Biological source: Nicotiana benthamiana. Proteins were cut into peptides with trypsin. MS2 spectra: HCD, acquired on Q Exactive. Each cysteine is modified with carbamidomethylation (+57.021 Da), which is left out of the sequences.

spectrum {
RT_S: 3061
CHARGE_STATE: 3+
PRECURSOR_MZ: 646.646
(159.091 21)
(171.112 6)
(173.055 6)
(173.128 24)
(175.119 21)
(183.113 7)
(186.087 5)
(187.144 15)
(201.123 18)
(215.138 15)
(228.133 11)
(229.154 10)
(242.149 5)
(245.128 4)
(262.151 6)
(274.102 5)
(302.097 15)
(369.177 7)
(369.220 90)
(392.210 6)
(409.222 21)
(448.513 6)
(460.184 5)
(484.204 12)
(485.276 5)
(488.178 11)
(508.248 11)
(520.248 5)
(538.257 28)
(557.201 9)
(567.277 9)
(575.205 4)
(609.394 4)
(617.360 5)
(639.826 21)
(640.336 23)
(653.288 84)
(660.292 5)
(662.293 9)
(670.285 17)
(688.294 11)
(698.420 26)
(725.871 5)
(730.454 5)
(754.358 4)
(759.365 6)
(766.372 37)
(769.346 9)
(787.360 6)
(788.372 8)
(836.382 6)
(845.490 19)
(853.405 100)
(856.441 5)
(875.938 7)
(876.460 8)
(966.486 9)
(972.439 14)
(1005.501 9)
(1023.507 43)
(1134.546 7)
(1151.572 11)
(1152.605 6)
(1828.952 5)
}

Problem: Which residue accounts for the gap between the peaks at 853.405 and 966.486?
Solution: Delta = 113.081; match: leucine or isoleucine (L/I) (residue mass 113.084).

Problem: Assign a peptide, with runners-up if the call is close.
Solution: N[+0.9840]GEWSIVQGLSIDEFSR (very strong)

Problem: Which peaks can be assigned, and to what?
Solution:
159.09 Imm-W
171.11 internal GL
173.06 b2
173.13 internal SI-CO
175.12 y1
183.11 internal SI-H2O
186.09 internal QG
201.12 internal SI
228.13 internal VQ
245.13 y2-NH3
262.15 y2
274.10 a3
302.10 b3
409.22 y3
460.18 a4
488.18 b4
520.25 y4-H2O
538.26 y4
557.20 b5-H2O
567.28 y10-H2O++
575.21 b5
653.29 y5
670.29 b6-H2O
688.29 b6
725.87 y13++
759.37 a7
766.37 y6
769.35 b7-H2O
787.36 b7
836.38 y7-NH3
853.41 y7
966.49 y8
972.44 b9
1005.50 y9-H2O
1023.51 y9
1134.55 y10-NH3
1151.57 y10

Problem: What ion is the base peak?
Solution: The peak at m/z 853.405 is assigned to y7, which represents the last 7 residues (SIDEFSR), charge 1+.

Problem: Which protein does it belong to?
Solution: Malate dehydrogenase (LOC104220782, A0A1U7W6Z1, Nicotiana sylvestris), residues 294 to 310; number of other genes with the same peptide: 1.

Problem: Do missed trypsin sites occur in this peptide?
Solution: Zero missed sites.